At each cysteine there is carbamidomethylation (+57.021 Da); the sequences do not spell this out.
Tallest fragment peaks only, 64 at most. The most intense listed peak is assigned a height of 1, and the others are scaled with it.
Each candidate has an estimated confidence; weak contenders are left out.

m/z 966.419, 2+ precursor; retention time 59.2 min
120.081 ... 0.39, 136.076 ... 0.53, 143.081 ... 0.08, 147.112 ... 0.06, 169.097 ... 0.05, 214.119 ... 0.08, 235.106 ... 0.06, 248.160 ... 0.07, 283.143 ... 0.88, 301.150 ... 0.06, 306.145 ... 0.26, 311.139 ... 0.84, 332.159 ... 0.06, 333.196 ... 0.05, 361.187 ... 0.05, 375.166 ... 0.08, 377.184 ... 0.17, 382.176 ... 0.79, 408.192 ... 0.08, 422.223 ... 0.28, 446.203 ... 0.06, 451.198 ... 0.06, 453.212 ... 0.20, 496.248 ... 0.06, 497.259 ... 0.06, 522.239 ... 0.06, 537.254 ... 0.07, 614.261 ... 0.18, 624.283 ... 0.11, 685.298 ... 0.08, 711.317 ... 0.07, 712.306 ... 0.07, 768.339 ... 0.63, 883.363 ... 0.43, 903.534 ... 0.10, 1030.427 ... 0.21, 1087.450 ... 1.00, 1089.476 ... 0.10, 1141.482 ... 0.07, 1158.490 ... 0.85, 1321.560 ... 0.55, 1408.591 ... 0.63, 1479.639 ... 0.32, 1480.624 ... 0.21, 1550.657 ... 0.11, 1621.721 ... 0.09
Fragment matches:
y1 +K	147.112
y2 +T	248.160
y4 +SS	422.223
y5 +D	537.254
y6 +S	624.283
y7 +S	711.317
y8 +G	768.339
y9 +D	883.363
y10 +F	1030.427
y11 +G	1087.450
y12 +A	1158.490
y13 +Y	1321.560
y14 +S	1408.591
y15 +A	1479.639
y16 +A	1550.657
y17 +A	1621.721
b2 +FY	311.139
b3 +A	382.176
b4 +A	453.212
y12-NH3	1141.482
a2	283.143
int AA	143.081
int AAA	214.119
int YA	235.106
int AAAS	301.150
int YAA	306.145
int YAAA	377.184
imm F	120.081
imm Y	136.076
Plausible peptides:
#1 FYAAASYAGFDGSSDSSTK, secure
Molecular formula: C85H118N20O32
Matched intensity: 87%
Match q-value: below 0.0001
Protein match: ACB domain-containing protein (LOC101247861, A0A3Q7F802)
Position in protein: 16-34
Taxon: Solanum lycopersicum

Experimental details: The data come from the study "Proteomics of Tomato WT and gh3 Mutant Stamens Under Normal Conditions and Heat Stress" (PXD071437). Sample from Solanum lycopersicum. Recorded for this sample: strain: Micro-Tom; material: stamens from 10 mm floral buds. The digestion used trypsin. The peptides were measured on Q Exactive.